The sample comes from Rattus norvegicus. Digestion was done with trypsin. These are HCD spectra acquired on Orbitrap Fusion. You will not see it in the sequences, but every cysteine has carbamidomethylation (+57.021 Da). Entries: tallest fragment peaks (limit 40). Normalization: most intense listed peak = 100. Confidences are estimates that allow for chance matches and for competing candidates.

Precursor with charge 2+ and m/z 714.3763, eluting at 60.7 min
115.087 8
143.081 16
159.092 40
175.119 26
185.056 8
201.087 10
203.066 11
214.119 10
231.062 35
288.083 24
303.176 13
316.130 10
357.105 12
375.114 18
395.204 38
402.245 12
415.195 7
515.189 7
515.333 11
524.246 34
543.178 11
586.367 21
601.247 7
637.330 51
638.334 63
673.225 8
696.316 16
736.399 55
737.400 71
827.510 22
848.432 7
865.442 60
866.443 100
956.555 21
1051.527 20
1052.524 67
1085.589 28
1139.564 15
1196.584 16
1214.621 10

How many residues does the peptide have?
A total of 13 residues.

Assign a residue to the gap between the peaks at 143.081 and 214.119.
The residue matching the gap of 71.038 is alanine (A), residue mass 71.037.

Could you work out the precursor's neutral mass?
1426.738 Da, which is the difference m/z − 1.00728 multiplied by 2.

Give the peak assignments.
ion	m/z
a2	115.087
b2	143.081
y1	175.119
b3	214.119
y2	303.176
y3	402.245
y4	515.333
y5	586.367
b6	601.247
b7-H2O	696.316
y7	827.510
y8	956.555
y9	1085.589
y10	1214.621

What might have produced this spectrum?
- AAAEEELQALVQR	99%
Another precursor seems to contribute: DDGSWEVIEGYR (2+, m/z 713.32): b2 231.062, b3 288.083, b4 375.114, y3 395.204, y4 524.246, y5 637.330, y6 736.399, y7 865.442, y8 1051.527